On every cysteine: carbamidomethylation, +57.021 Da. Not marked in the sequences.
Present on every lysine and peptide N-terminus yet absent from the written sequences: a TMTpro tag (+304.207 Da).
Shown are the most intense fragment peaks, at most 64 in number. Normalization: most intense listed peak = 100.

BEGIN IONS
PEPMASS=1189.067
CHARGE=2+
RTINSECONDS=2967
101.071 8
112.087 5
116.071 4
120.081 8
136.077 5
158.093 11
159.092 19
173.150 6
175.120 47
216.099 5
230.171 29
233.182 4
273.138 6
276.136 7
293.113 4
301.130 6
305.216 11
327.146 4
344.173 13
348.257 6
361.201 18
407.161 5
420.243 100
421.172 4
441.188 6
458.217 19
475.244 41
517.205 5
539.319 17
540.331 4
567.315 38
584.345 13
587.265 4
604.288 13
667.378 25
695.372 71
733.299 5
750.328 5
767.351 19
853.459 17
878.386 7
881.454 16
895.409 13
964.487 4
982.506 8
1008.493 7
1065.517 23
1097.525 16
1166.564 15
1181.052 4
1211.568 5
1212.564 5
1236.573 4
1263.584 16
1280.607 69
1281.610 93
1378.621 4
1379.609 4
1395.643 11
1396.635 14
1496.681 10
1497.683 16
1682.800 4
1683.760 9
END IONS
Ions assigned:
- y1+, 175.120
- y2+, 361.201
- y3+, 475.244
- y4+, 604.288
- y5+, 767.351
- y6+, 895.409
- y7+, 1008.493
- y8+, 1065.517
- y9+, 1166.564
- y10+, 1280.607
- y11+, 1395.643
- y12+, 1496.681
- b1+, 420.243
- b2+, 567.315
- b3+, 695.372
- b4+, 881.454
- b5+, 982.506
- b6+, 1097.525
- b7+, 1211.568
- y1-NH3+, 158.093
- y2-NH3+, 344.173
- y3-NH3+, 458.217
- y4-NH3+, 587.265
- y5-NH3+, 750.328
- y6-NH3+, 878.386
- y10-NH3+, 1263.584
- y11-NH3+, 1378.621
- b5-H2O+, 964.487
- a2+, 539.319
- a3+, 667.378
- a4+, 853.459
- internal-NT, 216.099
- internal-NW-CO, 273.138
- internal-FQ, 276.136
- internal-YE, 293.113
- internal-NW, 301.130
- internal-YEN, 407.161
- internal-QYE, 421.172
- internal-WTDN, 517.205
- immonium Q, 101.071
- immonium R-NH3, 112.087
- immonium F, 120.081
- immonium Y, 136.077
- immonium W, 159.092
- cleaved tag, 305.216
- b7+ iso1, 1212.564
- y10+ iso1, 1281.610
- y11+ iso1, 1396.635
- y12+ iso1, 1497.683
Call: DFQWTDNTGLQYENWR [99%]
PTMs: only the fixed ones; Elemental formula: C101[13C]7H150N26[15N]2O33; Calculated mass: 2376.1096 Da; Matched intensity: 90%; Backbone bonds with an ion: 15 of 15; Source protein: Neurocan core protein (Ncan, P55066); Position in protein: 1107-1122; Organism: Mus musculus; Measured neutral mass: 2376.119 Da

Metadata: The sample was prepared from Mus musculus. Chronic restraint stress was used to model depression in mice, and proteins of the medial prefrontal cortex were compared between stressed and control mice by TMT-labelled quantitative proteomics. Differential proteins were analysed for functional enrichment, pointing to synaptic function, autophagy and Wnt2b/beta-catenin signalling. Experimental condition: material: medial prefrontal cortex. The digest was prepared with trypsin. What were the spectra measured on? Orbitrap Fusion Lumos.